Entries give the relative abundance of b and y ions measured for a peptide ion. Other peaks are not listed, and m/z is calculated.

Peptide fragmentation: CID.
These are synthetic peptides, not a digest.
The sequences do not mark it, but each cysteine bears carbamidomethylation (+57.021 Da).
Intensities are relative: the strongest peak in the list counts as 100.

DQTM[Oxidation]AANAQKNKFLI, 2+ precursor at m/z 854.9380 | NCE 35
244.093 1 b2+
245.186 1 y2+
345.140 4 b3+
392.254 2 y3+
481.295 3 y8++
492.176 5 b4+
520.349 9 y4+
538.245 1 b10++
538.317 1 y9++
563.213 8 b5+
573.835 1 y10++
595.267 3 b11++
609.354 2 y11++
634.250 25 b6+
634.392 25 y5+
659.314 12 b12++
682.871 11 y12++
732.849 88 b13++
733.395 53 y13++
748.293 24 b7+
762.487 22 y6+
789.391 100 b14++
797.424 61 y14++
819.330 19 b8+
890.546 7 y7+
947.389 10 b9+
961.583 14 y8+
1075.484 25 b10+
1075.626 25 y9+
1146.663 14 y10+
1189.527 13 b11+
1217.700 12 y11+
1317.622 15 b12+
1364.735 2 y12+
1464.690 1 b13+
1465.783 2 y13+
1577.774 1 b14+

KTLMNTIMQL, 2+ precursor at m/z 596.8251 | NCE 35
230.150 4 b2+
260.160 58 y2+
343.234 8 b3+
391.201 42 y3+
401.728 11 b7++
467.248 24 b8++
474.274 49 b4+
504.285 12 y4+
531.278 100 b9++
588.317 78 b5+
605.333 2 y5+
689.365 16 b6+
719.376 15 y6+
802.449 96 b7+
850.416 8 y7+
933.490 84 b8+
963.500 6 y8+
1061.548 13 b9+
1064.548 1 y9+

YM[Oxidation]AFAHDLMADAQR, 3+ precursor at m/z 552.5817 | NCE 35
175.119 5 y1+
245.124 3 y4++
280.643 3 y5++
303.178 3 y2+
311.106 9 b2+
346.163 3 y6++
369.157 10 b6++
374.215 17 y3+
382.143 9 b3+
402.705 1 y7++
426.671 14 b7++
483.213 15 b8++
489.242 27 y4+
528.748 8 y9++
529.212 13 b4+
560.279 23 y5+
564.267 4 y10++
584.252 3 b10++
600.249 4 b5+
637.801 7 y11++
641.765 7 b11++
673.320 100 y12++
677.284 7 b12++
691.319 25 y6+
737.308 3 b6+
741.313 6 b13++
746.837 9 y13++
804.403 10 y7+
852.334 2 b7+
919.430 8 y8+
965.419 4 b8+
1056.489 1 y9+
1096.459 2 b9+
1127.526 1 y10+
1167.496 1 b10+

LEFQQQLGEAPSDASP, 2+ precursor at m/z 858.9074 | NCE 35
243.134 1 b2+
274.140 1 y3+
389.167 1 y4+
390.202 1 b3+
476.199 1 y5+
518.261 2 b4+
573.251 41 y6+
644.289 72 y7+
646.320 6 b5+
773.331 3 y8+
774.378 10 b6+
830.353 31 y9+
887.462 29 b7+
943.437 11 y10+
944.484 5 b8+
1071.495 6 y11+
1073.526 100 b9+
1144.563 79 b10+
1199.554 4 y12+
1241.616 1 b11+
1327.612 2 y13+
1328.648 2 b12+
1443.675 2 b13+
1514.712 13 b14+
1601.744 13 b15+
1603.724 1 y15+

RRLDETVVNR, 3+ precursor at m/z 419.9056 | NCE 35
157.108 3 b2++
175.119 5 y1+
194.619 1 y3++
213.650 2 b3++
244.153 1 y4++
271.164 100 b4++
289.162 3 y2+
294.677 1 y5++
313.210 2 b2+
335.685 13 b5++
386.209 4 b6++
388.230 13 y3+
426.294 1 b3+
435.743 8 b7++
473.254 1 y8++
485.277 6 b8++
487.299 7 y4+
541.320 1 b4+
542.299 18 b9++
551.304 5 y9++
588.346 10 y5+
670.363 1 b5+
717.389 23 y6+
771.411 1 b6+
832.416 1 y7+
870.479 1 b7+
945.500 1 y8+

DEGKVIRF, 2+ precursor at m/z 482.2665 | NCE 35
166.086 1 y1+
215.600 1 b4++
265.134 1 b5++
267.674 2 y4++
321.676 1 b6++
424.753 79 y7++
430.193 7 b4+
435.271 53 y3+
529.262 11 b5+
534.340 100 y4+
642.346 5 b6+
662.435 9 y5+
719.456 32 y6+
798.447 1 b7+
848.499 1 y7+

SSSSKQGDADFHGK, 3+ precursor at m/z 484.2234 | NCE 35
147.113 8 y1+
171.100 2 y3++
175.071 9 b2+
204.134 9 y2+
239.119 1 b5++
244.634 6 y4++
262.103 1 b3+
303.148 1 b6++
331.659 2 b7++
337.666 15 y6++
341.193 3 y3+
349.135 4 b4+
389.172 2 b8++
395.180 4 y7++
423.691 7 y8++
424.691 21 b9++
477.230 2 b5+
487.720 1 y9++
488.262 4 y4+
551.767 9 y10++
595.283 12 y11++
603.289 19 y5+
605.289 10 b6+
624.268 10 b12++
638.799 100 y12++
652.779 83 b13++
674.326 8 y6+
682.315 13 y13++
777.337 6 b8+
789.353 3 y7+
846.374 3 y8+
848.374 1 b9+
974.433 1 y9+
1102.528 1 y10+